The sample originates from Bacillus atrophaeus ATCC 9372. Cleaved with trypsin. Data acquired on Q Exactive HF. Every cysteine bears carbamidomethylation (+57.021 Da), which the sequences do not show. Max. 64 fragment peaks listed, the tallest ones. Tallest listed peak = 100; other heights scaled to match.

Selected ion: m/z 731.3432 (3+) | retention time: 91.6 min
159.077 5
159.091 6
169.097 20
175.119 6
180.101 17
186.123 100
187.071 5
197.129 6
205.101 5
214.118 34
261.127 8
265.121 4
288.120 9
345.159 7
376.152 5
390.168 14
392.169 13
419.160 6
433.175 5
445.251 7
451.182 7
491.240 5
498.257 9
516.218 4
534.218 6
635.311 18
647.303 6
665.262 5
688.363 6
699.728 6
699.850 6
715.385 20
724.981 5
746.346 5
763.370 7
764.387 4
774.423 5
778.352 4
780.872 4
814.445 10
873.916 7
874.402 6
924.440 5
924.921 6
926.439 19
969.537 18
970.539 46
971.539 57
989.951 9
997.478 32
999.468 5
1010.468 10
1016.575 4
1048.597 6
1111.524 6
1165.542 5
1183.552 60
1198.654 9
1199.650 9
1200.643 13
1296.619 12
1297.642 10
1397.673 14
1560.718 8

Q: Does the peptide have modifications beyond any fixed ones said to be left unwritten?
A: No, nothing to report.

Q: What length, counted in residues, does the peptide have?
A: 18 residues in total.

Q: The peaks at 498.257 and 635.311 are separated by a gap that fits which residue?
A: The difference is 137.054, which corresponds to histidine (H), residue mass 137.059.

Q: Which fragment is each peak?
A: y4 at 498.257, y5 at 635.311, y6 at 763.370, y7 at 926.439, y8 at 997.478, y9 at 1183.552, y10 at 1296.619, y11 at 1397.673, y12 at 1560.718, y12^2+ at 780.872, y14^2+ at 873.916, y15^2+ at 924.440, y16^2+ at 989.951, b2 at 214.118, b3 at 345.159, y6-NH3 at 746.346, y9-H2O at 1165.542, a2 at 186.123, internal-TG at 159.077, internal-GE at 187.071, internal-TGE at 288.120, internal-MTGE at 419.160, internal-TGEY at 451.182, internal-YQHS at 516.218, immonium W at 159.091

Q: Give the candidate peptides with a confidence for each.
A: NVMTGEYTIWAYQHSYTK (prob. 99%)

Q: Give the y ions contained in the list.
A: y4, y5, y6, y7, y8, y9, y10, y11, y12, y14, y15 and y16.